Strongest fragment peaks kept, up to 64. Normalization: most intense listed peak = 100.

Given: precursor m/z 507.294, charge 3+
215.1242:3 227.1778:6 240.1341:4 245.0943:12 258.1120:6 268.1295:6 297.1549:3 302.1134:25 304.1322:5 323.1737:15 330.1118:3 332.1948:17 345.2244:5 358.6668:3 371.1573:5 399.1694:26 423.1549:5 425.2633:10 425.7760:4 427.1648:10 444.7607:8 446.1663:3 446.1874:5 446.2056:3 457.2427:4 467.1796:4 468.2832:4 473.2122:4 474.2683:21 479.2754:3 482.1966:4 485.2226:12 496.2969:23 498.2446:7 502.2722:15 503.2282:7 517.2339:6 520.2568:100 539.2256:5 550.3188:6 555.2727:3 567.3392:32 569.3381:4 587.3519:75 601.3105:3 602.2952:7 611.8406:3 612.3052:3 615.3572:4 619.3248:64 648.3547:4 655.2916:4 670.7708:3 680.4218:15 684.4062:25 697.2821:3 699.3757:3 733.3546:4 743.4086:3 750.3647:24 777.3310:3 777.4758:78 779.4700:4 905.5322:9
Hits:
1. LIATSEQPIAALHR (0.99)
PTMs: none; Elemental formula: C67H114N20O20; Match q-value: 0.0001; From protein: Serine--tRNA ligase, cytoplasmic (SARS1, P49591); Organism: Homo sapiens; Peptide ends: one end was not made by the enzyme
Fragment annotation:
- y7, 777.4758
- y5, 567.3392
- y4, 496.2969
- y6, 680.4218
- y3, 425.2633
- y8, 905.5322
- y8-NH3^2, 444.7607
- b2, 227.1778
- y5-NH3, 550.3188
- internal TSEQ, 446.1874
- b5-H2O, 468.2832
- y11^2, 611.8406
- y4-NH3, 479.2754

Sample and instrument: The biological material was derived from Homo sapiens. Recorded for this sample: material: cerebral cortex; clinical group: Alzheimer disease; extract: sarkosyl-insoluble fraction. enzyme=trypsin. Acquisition was done on timsTOF Pro.